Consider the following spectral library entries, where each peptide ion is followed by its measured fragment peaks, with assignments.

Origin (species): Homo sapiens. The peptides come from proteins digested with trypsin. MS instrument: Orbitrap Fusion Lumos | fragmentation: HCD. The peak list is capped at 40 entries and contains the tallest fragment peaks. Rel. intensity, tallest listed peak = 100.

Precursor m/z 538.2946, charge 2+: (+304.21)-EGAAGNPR
140.082 : 5, 158.092 : 4 "y1-NH3", 175.119 : 8 "y1", 178.403 : 8, 178.410 : 44
212.139 : 5, 230.170 : 8, 255.145 : 45 "y2-NH3", 272.171 : 17 "y2", 335.134 : 4
369.188 : 8 "y3-NH3", 434.257 : 14 "b1", 443.235 : 4 "y4", 514.273 : 5 "y5", 562.316 : 12 "b3"
633.353 : 10 "b4", 642.331 : 37 "y7", 690.374 : 13 "b5", 707.401 : 4, 759.397 : 5
771.373 : 4, 776.423 : 6 "a6", 804.417 : 35 "b6", 843.408 : 8, 846.418 : 13
896.427 : 4, 897.418 : 12, 900.431 : 4, 901.433 : 6, 903.440 : 9
913.448 : 27, 914.445 : 88, 915.445 : 99, 918.455 : 58, 919.458 : 68
920.463 : 100, 942.440 : 5, 944.442 : 5, 945.445 : 6, 948.457 : 8
Confidence: 0.99

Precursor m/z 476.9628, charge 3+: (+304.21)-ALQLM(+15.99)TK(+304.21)
154.159 : 6, 178.405 : 5, 178.411 : 5, 180.102 : 9, 197.128 : 5
230.170 : 6, 261.127 : 3 "int(LM(+15.99))", 267.682 : 6 "y2-H2O^2+", 295.185 : 3, 305.215 : 10 "whole tag"
309.201 : 12, 341.200 : 7 "y3-H2O^2+", 348.257 : 5 "a1", 365.743 : 3, 375.249 : 3
376.252 : 63 "b1", 388.288 : 4, 451.320 : 43 "y1", 461.341 : 5 "a2", 489.336 : 76 "b2"
491.315 : 5, 506.363 : 19, 534.358 : 8 "y2-H2O", 552.368 : 55 "y2", 562.352 : 8
589.400 : 11 "a3", 616.392 : 4, 617.394 : 100 "b3", 635.405 : 19 "y3-CH4SO", 681.393 : 5 "y3-H2O"
685.457 : 5, 699.403 : 11 "y3", 702.484 : 3 "a4", 713.452 : 7 "b4-NH3", 730.478 : 18 "b4"
748.489 : 6 "y4-CH4SO", 771.514 : 3, 798.542 : 3, 812.487 : 3 "y4", 831.525 : 3
Confidence: 0.99

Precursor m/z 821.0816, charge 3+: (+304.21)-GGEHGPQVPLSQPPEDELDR
175.119 : 9 "y1", 178.404 : 44, 178.411 : 86, 183.149 : 5, 226.118 : 12 "int(PQ)"
283.140 : 5 "int(GPQ)", 343.183 : 4 "b4^2+", 371.694 : 22 "b5^2+", 428.734 : 19, 461.247 : 5
470.252 : 29, 484.250 : 82 "b7^2+", 484.776 : 4, 485.727 : 10 "y8^2+", 519.787 : 41
532.273 : 12 "y4", 533.784 : 39 "b8^2+", 548.301 : 8 "b3", 647.301 : 4 "y5", 685.360 : 18 "b4"
737.394 : 5 "b12-H2O^2+", 742.381 : 14 "b5", 796.333 : 5, 831.489 : 4, 835.398 : 7
873.395 : 8 "y7", 929.780 : 5, 953.423 : 4 "y8-NH3", 967.491 : 8 "b7", 970.447 : 55 "y8"
1038.567 : 10 "a8", 1066.560 : 14 "b8", 1081.476 : 5 "y9-NH3", 1098.509 : 5 "y9", 1185.536 : 21 "y10"
1298.619 : 7 "y11", 1395.675 : 100 "y12", 1444.413 : 4, 1494.747 : 6 "y13", 1822.331 : 14
Confidence: 0.99

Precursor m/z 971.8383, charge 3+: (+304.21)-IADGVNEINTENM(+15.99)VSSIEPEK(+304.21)
178.406 : 100, 178.413 : 18, 178.416 : 4, 244.093 : 4 "int(NE)", 262.085 : 6 "int(NM(+15.99))"
303.201 : 4, 305.214 : 6 "whole tag", 339.211 : 5 "y3^2+", 418.298 : 9 "b1", 451.321 : 18 "y1"
489.335 : 4 "b2", 502.273 : 5, 508.342 : 5, 580.362 : 4 "y2", 604.362 : 13 "b3"
605.394 : 11, 657.355 : 4, 661.384 : 6 "b4", 666.360 : 7, 676.412 : 5
677.415 : 76 "y3", 760.452 : 17 "b5", 788.447 : 15 "y4-H2O", 806.458 : 26 "y4", 829.422 : 4
852.416 : 8, 861.421 : 20, 874.495 : 10 "b6", 919.542 : 6 "y5", 1003.537 : 27 "b7"
1006.574 : 7 "y6", 1093.605 : 20 "y7", 1116.622 : 28 "b8", 1130.458 : 3, 1230.665 : 14 "b9"
1331.715 : 5 "b10", 1377.138 : 4, 1460.752 : 9 "b11", 1574.798 : 4 "b12", 1822.130 : 4
Confidence: 0.99